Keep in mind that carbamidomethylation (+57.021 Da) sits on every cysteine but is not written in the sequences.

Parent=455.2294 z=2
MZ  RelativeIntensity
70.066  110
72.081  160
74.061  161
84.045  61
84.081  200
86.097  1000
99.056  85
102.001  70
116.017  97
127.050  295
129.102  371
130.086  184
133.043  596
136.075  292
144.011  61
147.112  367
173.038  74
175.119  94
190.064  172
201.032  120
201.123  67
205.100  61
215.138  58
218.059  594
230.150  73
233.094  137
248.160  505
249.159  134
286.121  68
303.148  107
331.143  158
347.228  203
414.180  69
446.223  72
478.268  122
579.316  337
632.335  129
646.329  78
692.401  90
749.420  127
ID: CGITMVTK - confident, 99%
Mods: only the fixed ones
Elemental formula: C37H68N10O12S2
Theoretical neutral mass: 908.4460 Da
Mass error: -1.9 ppm
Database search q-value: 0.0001
Observed mass: 908.444 Da
Stretches of unproven order: none
Identified fragments:
m/z 86.097: L/I immonium
m/z 133.043: a(1)
m/z 218.059: b(2)
m/z 248.160: y(2)
m/z 129.102: y(1)-H2O
m/z 147.112: y(1)
m/z 579.316: y(5)
m/z 347.228: y(3)
m/z 84.081: K-NH3 immonium
m/z 130.086: y(1)-NH3
m/z 190.064: a(2)
m/z 74.061: T immonium
m/z 72.081: V immonium
m/z 331.143: b(3)
m/z 233.094: internal-TM
m/z 749.420: y(7)
m/z 478.268: y(4)
m/z 303.148: a(3)
m/z 692.401: y(6)
m/z 230.150: y(2)-H2O
m/z 446.223: prec-H2O^2
m/z 414.180: b(4)-H2O
m/z 201.123: internal-VT
m/z 205.100: internal-TM-CO
m/z 215.138: internal-IT

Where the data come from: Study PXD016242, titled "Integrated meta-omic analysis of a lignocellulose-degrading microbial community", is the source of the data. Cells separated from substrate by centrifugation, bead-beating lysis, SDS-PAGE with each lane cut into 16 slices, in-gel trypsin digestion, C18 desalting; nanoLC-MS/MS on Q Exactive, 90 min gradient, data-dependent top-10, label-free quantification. Sample conditions: organism: SEM1b microbial consortium (Ruminiclostridium thermocellum, Coprothermobacter proteolyticus, Methanothermobacter thermautotrophicus and others); material: cells from culture; medium: spruce cellulose medium; time: 18 h. Protein digestion was performed with trypsin. These are HCD spectra acquired on Q Exactive.